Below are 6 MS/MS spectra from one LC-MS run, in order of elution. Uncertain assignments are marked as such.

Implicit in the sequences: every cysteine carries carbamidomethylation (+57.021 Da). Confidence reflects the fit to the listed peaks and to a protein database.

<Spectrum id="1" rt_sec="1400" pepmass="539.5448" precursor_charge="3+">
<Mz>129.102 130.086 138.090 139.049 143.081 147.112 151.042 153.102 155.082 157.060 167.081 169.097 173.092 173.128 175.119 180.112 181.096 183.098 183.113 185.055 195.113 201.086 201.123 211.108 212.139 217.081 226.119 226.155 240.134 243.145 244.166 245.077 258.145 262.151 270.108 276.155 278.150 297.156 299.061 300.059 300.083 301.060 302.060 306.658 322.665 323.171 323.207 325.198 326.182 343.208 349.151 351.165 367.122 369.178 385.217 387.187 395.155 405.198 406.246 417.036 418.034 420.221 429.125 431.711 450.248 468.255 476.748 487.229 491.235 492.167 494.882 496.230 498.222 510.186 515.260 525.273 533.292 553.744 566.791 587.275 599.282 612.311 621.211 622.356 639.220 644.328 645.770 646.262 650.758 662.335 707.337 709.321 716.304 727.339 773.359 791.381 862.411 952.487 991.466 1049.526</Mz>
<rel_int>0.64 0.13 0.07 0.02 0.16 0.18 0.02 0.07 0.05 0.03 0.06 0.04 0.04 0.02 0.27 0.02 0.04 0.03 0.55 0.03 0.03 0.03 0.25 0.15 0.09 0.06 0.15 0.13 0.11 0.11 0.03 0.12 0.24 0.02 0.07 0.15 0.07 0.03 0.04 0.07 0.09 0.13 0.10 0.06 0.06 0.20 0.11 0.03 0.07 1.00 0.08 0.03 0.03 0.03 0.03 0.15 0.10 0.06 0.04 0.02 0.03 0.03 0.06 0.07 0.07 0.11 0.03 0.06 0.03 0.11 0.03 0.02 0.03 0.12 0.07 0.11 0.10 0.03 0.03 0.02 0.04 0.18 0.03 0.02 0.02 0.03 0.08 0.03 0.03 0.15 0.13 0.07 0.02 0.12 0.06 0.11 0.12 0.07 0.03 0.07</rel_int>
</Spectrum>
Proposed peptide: EVS[Phospho]DDEAEEKEEK
Confidence: 99%
Other contenders: none close
Calculated mass: 1615.6138 Da
From protein: Heat shock protein HSP 90-alpha (Hsp90aa1, P07901)
Organism: Mus musculus
Residues the ladder does not order: E1-D4
Annotated peaks: 129.10 [y1-H2O], 130.09 [y1-NH3], 147.11 [y1], 201.12 [a2], 211.11 [b2-H2O], 258.15 [y2-H2O], 276.16 [y2], 322.67 [y5-H2O^2], 387.19 [y3-H2O], 405.20 [y3], 431.71 [y7^2], 487.23 [y8-H2O^2], 496.23 [y8^2], 533.29 [y4], 553.74 [y9^2], 644.33 [y5-H2O], 645.77 [y11-H3PO4^2], 662.34 [y5], 773.36 [y6-H2O], 791.38 [y6], 862.41 [y7], 991.47 [y8]

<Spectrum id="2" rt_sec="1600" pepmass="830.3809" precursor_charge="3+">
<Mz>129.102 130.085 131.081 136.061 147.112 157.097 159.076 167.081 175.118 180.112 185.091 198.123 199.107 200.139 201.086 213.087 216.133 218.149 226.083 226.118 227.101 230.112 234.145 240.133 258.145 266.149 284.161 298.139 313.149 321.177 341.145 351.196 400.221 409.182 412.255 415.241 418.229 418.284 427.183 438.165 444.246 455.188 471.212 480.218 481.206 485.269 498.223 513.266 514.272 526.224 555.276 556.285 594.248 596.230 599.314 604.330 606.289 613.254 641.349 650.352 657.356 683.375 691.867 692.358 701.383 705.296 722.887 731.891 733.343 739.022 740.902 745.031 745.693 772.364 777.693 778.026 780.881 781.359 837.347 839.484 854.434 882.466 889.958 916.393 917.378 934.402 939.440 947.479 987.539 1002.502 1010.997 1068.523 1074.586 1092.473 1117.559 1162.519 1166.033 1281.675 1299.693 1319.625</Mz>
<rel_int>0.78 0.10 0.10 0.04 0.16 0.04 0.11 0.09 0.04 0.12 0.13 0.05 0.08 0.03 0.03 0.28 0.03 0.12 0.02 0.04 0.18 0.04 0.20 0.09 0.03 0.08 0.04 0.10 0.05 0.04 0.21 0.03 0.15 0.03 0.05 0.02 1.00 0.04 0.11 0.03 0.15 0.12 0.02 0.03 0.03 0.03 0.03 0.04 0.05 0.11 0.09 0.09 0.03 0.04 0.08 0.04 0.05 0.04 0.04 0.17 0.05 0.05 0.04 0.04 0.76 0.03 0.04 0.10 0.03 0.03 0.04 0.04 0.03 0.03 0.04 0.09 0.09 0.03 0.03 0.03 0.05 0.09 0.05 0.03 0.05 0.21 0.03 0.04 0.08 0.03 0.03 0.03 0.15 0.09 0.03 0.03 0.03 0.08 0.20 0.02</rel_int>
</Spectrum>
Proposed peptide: ASPDQNASTHT[Phospho]PQSSAKPSVPSSK
Confidence: 75%
Other contenders: ASPDQNAS[Phospho]THTPQSSAKPSVPSSK (15%); ASPDQNAST[Phospho]HTPQSSAKPSVPSSK (5%)
From protein: Clathrin interactor 1 (Clint1, Q99KN9)
Organism: Mus musculus
Annotated peaks (best match): 129.10 [y1-H2O], 130.09 [y1-NH3], 131.08 [a2], 147.11 [y1], 157.10 [int. SP-CO], 159.08 [b2], 167.08 [int. SP-H2O], 185.09 [int. SP], 198.12 [int. PQ-CO], 200.14 [int. AK], 213.09 [int. PD], 216.13 [y2-H2O], 226.12 [int. PQ], 234.15 [y2], 266.15 [int. PSV-H2O], 284.16 [int. PSV], 313.15 [int. PQS], 321.18 [y3], 341.15 [int. PDQ], 351.20 [y7^2], 400.22 [y4-H2O], 412.26 [int. KPSV], 415.24 [y8^2], 418.23 [y4], 455.19 [int. PDQN], 481.21 [b5-H2O], 485.27 [y10-H2O^2], 526.22 [int. PDQNA], 555.28 [int. PSVPSS], 596.23 [b6-NH3], 599.31 [int. PQSSAK], 604.33 [y6], 613.25 [b6], 641.35 [y13-H2O^2], 650.35 [y13^2], 683.38 [y7-H2O], 691.87 [y14-H3PO4^2], 701.38 [y7], 777.69 [y22^3], 778.03 [y22^3 13C], 854.43 [y17-H3PO4^2], 889.96 [y18-H3PO4^2], 934.40 [b18-H2O^2], 987.54 [y10], 1011.00 [y20-H3PO4^2], 1068.52 [y21-H3PO4^2], 1074.59 [y11], 1092.47 [b11-H3PO4], 1166.03 [y22^2], 1281.68 [y13-H2O], 1299.69 [y13]

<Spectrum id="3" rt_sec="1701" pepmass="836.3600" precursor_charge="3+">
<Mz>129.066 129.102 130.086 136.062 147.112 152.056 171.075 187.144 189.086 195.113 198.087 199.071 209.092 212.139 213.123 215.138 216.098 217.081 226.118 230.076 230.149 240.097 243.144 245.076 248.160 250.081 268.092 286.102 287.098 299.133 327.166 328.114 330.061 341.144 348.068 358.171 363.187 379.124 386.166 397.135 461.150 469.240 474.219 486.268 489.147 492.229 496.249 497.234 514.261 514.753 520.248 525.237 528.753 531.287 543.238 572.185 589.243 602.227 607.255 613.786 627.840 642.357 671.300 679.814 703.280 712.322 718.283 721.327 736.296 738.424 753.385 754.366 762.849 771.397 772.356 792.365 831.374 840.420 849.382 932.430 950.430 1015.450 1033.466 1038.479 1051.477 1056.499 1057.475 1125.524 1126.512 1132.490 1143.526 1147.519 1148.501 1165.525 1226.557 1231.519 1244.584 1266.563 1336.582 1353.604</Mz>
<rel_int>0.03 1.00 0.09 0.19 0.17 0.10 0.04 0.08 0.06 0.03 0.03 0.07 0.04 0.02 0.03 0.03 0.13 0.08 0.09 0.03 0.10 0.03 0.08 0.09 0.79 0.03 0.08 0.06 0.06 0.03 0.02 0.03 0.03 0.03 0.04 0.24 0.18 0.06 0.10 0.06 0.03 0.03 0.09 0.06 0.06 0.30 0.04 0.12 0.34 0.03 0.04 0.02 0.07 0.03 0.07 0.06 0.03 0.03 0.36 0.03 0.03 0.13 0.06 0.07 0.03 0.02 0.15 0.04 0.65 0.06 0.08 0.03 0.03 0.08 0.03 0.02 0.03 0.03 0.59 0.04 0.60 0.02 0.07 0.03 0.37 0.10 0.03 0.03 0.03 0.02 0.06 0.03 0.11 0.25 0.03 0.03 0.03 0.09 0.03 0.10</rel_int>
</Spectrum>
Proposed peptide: KNDGVKES[Phospho]SESTNTTIEDEDTK
Confidence: 65%
Other contenders: KNDGVKESS[Phospho]ESTNTTIEDEDTK (35%)
From protein: Calcium/calmodulin-dependent protein kinase type II subunit alpha (Camk2a, P11798)
Organism: Mus musculus
Annotated peaks (best match): 129.10 [y1-H2O], 130.09 [y1-NH3], 147.11 [y1], 171.08 [b3-NH3^2], 187.14 [int. TI-CO], 189.09 [int. ST], 198.09 [int. TN-H2O], 199.07 [int. SE-H2O], 215.14 [int. TI], 216.10 [int. TN], 217.08 [int. SE], 226.12 [b2-NH3], 230.08 [int. ND], 230.15 [y2-H2O], 243.14 [b2], 245.08 [int. ED], 248.16 [y2], 287.10 [int. NDG], 341.14 [b3-NH3], 358.17 [b3], 363.19 [y3], 386.17 [int. NDGV], 461.15 [int. DEDT], 474.22 [y4-H2O], 486.27 [a5], 489.15 [int. EDED], 492.23 [y4], 496.25 [b5-H2O], 497.23 [b5-NH3], 514.26 [b5], 528.75 [b10-H3PO4^2], 589.24 [y5-H2O], 607.26 [y5], 642.36 [b6], 679.81 [b13-H3PO4^2], 718.28 [y6-H2O], 736.30 [y6], 753.39 [b7-H2O], 754.37 [b7-NH3], 771.40 [b7], 831.37 [y7-H2O], 840.42 [b8-H3PO4], 849.38 [y7], 950.43 [y8], 1033.47 [y9-H2O], 1051.48 [y9], 1056.50 [b10-H3PO4], 1143.53 [b11-H3PO4], 1147.52 [y10-H2O], 1148.50 [y10-NH3], 1165.53 [y10], 1244.58 [b12-H3PO4], 1266.56 [y11], 1336.58 [y12-NH3], 1353.60 [y12]

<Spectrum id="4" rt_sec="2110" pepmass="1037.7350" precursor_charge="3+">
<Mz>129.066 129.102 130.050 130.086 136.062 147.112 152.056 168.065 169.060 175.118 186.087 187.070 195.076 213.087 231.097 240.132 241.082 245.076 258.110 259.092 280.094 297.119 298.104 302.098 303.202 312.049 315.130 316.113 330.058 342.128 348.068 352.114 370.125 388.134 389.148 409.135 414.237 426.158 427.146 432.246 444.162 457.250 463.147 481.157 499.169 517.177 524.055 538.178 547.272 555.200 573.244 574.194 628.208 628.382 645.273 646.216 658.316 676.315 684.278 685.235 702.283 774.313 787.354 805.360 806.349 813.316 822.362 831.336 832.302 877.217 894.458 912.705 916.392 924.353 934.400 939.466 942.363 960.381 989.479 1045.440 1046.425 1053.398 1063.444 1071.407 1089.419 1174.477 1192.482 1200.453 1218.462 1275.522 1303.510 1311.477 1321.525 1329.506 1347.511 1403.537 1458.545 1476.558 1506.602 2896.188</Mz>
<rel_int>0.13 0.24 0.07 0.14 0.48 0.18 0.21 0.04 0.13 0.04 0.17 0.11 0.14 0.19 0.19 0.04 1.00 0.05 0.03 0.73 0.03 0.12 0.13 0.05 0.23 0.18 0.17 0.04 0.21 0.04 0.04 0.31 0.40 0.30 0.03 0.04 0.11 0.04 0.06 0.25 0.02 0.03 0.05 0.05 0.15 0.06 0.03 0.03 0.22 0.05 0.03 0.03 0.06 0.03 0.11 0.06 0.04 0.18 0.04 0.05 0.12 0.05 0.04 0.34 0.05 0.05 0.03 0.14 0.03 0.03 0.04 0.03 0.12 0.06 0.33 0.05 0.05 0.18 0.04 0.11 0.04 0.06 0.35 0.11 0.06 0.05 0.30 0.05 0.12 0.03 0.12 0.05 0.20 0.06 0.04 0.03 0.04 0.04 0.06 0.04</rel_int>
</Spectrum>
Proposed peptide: EEEEEGEKEEEEEGQEEEEEEDEGVK
Confidence: 95%
Other contenders: none close
Calculated mass: 3110.1855 Da
From protein: Neurofilament medium polypeptide (Nefm, P08553)
Organism: Mus musculus
Residues the ladder does not order: G6-K8, G14-Q15, G24-V25
Annotated peaks: 129.10 [y1-H2O], 130.09 [y1-NH3], 147.11 [y1], 169.06 [int. EG-H2O], 186.09 [int. GQ], 187.07 [int. EG], 231.10 [a2], 241.08 [b2-H2O], 245.08 [int. ED], 258.11 [int. QE], 259.09 [b2], 297.12 [int. EGQ-H2O], 298.10 [int. EEG-H2O], 302.10 [int. DEG], 303.20 [y3], 315.13 [int. EGQ], 316.11 [int. EEG], 370.13 [b3-H2O], 388.13 [b3], 414.24 [y4-H2O], 432.25 [y4], 499.17 [b4-H2O], 517.18 [b4], 547.27 [y5], 628.21 [b5-H2O], 646.22 [b5], 676.32 [y6], 685.24 [b6-H2O], 787.35 [y7-H2O], 805.36 [y7], 916.39 [y8-H2O], 934.40 [y8], 942.36 [b8-H2O], 960.38 [b8], 1045.44 [y9-H2O], 1046.43 [y9-NH3], 1063.44 [y9], 1071.41 [b9-H2O], 1089.42 [b9], 1174.48 [y10-H2O], 1192.48 [y10], 1200.45 [b10-H2O], 1218.46 [b10], 1303.51 [y11-H2O], 1321.53 [y11], 1329.51 [b11-H2O], 1347.51 [b11], 1458.55 [b12-H2O], 1476.56 [b12], 1506.60 [y13]

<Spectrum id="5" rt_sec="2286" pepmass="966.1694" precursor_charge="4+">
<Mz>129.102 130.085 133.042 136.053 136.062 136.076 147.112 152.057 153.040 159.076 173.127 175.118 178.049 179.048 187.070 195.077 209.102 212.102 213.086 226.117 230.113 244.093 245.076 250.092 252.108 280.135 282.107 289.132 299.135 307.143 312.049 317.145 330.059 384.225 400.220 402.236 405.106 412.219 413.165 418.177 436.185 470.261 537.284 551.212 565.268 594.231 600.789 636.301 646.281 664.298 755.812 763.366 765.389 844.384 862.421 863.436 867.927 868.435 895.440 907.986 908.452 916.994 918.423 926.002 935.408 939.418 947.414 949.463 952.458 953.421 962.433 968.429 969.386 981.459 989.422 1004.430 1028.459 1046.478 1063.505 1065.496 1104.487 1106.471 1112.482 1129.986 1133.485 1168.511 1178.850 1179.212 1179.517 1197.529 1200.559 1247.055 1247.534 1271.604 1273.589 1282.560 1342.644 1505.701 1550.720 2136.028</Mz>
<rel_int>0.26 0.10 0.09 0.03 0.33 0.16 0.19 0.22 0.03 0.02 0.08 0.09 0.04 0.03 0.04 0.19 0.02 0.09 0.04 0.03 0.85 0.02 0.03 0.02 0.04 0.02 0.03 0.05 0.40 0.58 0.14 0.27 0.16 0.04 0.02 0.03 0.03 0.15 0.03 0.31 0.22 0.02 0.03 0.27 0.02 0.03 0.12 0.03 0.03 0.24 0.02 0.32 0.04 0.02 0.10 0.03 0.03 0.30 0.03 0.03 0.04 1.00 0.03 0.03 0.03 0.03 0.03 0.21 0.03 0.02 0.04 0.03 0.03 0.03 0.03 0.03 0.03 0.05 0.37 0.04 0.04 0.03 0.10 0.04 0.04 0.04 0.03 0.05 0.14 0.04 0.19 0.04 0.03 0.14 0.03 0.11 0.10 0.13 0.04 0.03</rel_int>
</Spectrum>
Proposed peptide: TQSIYDDKNHRES[Phospho]NSNQCVYAAHNSVVIDECK
Confidence: 70%
Other contenders: TQSIYDDKNHRESNS[Phospho]NQCVYAAHNSVVIDECK (30%)
Annotated peaks (best match): 129.10 [y1-H2O], 130.09 [y1-NH3], 133.04 [C(cam) immonium], 136.08 [Y immonium], 147.11 [y1], 209.10 [int. AH], 212.10 [b2-H2O], 213.09 [b2-NH3], 230.11 [b2], 245.08 [int. DE], 252.11 [int. NH], 289.13 [y2-H2O], 299.14 [b3-H2O], 307.14 [y2], 317.15 [b3], 400.22 [int. NSVV], 405.11 [int. DEC], 412.22 [b4-H2O], 418.18 [y3-H2O], 436.19 [y3], 551.21 [y4], 600.79 [y10^2], 636.30 [y11^2], 646.28 [y5-H2O], 664.30 [y5], 763.37 [y6], 862.42 [y7], 949.46 [y8], 1046.48 [y9-NH3], 1063.51 [y9], 1065.50 [b9], 1104.49 [y19^2], 1129.99 [b19-H3PO4^2], 1200.56 [y10], 1247.06 [b21-H3PO4^2], 1271.60 [y11], 1282.56 [b22-H3PO4^2], 1342.64 [y12], 1505.70 [y13]

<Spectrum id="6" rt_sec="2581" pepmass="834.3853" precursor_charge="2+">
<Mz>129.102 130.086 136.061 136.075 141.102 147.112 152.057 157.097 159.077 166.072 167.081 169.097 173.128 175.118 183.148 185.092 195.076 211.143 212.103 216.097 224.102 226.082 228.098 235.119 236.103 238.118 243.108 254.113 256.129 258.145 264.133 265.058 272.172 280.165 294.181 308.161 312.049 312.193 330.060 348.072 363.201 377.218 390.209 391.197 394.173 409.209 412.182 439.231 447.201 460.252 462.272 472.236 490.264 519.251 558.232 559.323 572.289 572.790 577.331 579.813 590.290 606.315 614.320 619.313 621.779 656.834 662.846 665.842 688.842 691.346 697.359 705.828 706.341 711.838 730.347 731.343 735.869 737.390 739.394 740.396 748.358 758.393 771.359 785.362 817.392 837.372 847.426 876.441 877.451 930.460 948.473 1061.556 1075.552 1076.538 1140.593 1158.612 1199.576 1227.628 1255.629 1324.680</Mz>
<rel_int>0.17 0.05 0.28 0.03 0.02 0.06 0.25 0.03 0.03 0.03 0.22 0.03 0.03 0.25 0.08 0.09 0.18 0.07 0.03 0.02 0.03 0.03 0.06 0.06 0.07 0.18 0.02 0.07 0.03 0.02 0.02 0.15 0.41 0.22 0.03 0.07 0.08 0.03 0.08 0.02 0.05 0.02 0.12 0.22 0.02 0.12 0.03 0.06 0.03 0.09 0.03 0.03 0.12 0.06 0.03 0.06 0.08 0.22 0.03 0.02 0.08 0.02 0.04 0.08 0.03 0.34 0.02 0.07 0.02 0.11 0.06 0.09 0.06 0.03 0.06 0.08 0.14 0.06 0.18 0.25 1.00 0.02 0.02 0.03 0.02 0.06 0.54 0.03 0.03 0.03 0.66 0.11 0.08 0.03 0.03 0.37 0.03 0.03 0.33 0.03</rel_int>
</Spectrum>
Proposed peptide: ASSPS[Phospho]PLTVGTAESQR
Confidence: 99%
Other contenders: none close
Calculated mass: 1666.7563 Da
From protein: mRNA-decapping enzyme 1A (Dcp1a, Q91YD3)
Organism: Mus musculus
Residues the ladder does not order: A1-S2, P4-S5, G10-T11, S14-Q15
Annotated peaks: 159.08 [b2], 175.12 [y1], 228.10 [b3-H2O], 258.15 [int. TVG], 294.18 [int. PLT-H2O], 312.19 [int. PLT], 390.21 [y3], 412.18 [b5-H3PO4], 519.25 [y4], 579.81 [y11^2], 590.29 [y5], 614.32 [y12-H3PO4^2], 662.85 [y13-H3PO4^2], 711.84 [y13^2], 730.35 [y7-H2O], 748.36 [y7], 847.43 [y8], 930.46 [y9-H2O], 948.47 [y9], 1061.56 [y10], 1140.59 [y11-H2O], 1158.61 [y11], 1227.63 [y12-H3PO4], 1324.68 [y13-H3PO4]

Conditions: Sample organism: Mus musculus. Experimental condition: extract: phosphopeptides (titanium dioxide enrichment). Protein cleavage by trypsin. Measurements were performed with Q Exactive as the instrument.